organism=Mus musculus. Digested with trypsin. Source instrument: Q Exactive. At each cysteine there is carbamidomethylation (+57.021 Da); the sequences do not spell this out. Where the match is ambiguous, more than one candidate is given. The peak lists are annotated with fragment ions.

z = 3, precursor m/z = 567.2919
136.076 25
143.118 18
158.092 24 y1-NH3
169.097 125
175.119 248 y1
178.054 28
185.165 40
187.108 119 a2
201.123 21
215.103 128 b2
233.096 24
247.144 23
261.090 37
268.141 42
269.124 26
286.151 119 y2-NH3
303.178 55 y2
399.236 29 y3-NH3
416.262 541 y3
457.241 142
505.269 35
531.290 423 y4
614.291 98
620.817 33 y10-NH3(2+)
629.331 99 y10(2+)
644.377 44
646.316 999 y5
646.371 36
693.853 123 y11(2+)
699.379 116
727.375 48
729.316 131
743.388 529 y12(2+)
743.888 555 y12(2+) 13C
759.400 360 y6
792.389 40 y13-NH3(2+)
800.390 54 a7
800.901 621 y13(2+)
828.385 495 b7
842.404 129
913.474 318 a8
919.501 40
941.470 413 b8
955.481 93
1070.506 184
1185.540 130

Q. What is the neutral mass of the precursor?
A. 1698.854 Da, i.e. (m/z − 1.00728) × 3.

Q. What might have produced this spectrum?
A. VDVERDNLIDDLQR (secure, 99%)

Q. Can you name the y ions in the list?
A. y1, y2, y3, y4, y5, y6, y10, y11, y12 and y13.

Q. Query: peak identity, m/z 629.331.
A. m/z 629.331: y10(2+), the last 10 residues (RDNLIDDLQR), charge 2+.

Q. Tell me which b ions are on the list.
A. b2, b7 and b8.